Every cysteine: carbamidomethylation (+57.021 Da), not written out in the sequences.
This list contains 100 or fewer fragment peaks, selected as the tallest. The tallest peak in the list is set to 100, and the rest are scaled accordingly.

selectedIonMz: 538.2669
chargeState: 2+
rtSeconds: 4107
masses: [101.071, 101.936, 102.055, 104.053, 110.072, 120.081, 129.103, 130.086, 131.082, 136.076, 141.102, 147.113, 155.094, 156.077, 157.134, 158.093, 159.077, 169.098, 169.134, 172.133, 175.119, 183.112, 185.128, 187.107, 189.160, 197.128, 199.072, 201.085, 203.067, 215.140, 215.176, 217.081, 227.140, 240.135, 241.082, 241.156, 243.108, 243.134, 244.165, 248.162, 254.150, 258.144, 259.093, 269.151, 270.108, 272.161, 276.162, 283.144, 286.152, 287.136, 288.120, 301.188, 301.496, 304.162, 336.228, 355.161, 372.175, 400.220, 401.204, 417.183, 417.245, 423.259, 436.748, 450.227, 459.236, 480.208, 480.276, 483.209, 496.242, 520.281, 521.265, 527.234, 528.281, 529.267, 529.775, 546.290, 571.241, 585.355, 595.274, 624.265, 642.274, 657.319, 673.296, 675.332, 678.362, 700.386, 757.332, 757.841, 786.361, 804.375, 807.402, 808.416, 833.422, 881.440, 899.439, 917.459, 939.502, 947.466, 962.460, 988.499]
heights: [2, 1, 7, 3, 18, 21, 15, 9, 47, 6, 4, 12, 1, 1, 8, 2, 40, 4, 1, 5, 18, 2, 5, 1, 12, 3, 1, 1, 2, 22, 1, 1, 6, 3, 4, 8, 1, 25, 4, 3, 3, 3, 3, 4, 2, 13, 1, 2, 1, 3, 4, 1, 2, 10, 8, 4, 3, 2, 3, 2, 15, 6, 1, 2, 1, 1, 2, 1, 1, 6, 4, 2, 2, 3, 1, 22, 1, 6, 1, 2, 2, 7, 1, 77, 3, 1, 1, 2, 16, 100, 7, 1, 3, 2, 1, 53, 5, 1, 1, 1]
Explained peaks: y1 at 175.119, y2 at 304.162, y3 at 417.245, y4 at 546.290, y5 at 675.332, y6 at 804.375, y7 at 917.459, y7 2+ at 459.236, y8 at 988.499, b2 at 159.077, b3 at 272.161, b4 at 401.204, y1-NH3 at 158.093, y2-H2O at 286.152, y2-NH3 at 287.136, y3-NH3 at 400.220, y4-H2O at 528.281, y5-H2O at 657.319, y6-H2O at 786.361, y7-H2O 2+ at 450.227, b3-H2O at 254.150, a2 at 131.082, a3 at 244.165, prec-H2O 2+ at 529.267, internal AL-CO at 157.134, internal AL at 185.128, internal LE-CO at 215.140, internal EE-H2O at 241.082, internal LE at 243.134, internal EE at 259.093, internal LEE at 372.175, E immonium at 102.055
Candidates, best first:
  SALEEEIER (firm, 99%)
Modified residues: none; Theoretical neutral mass: 1074.5193 Da; Neutral mass: 1074.519 Da; Peptide ends: one end was not made by the enzyme

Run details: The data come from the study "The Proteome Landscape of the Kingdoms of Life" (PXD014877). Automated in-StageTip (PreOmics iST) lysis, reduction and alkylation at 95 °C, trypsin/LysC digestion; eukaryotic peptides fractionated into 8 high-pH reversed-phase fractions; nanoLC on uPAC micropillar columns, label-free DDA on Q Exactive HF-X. Peptides were generated by digestion with trypsin. Peptides were fragmented with HCD.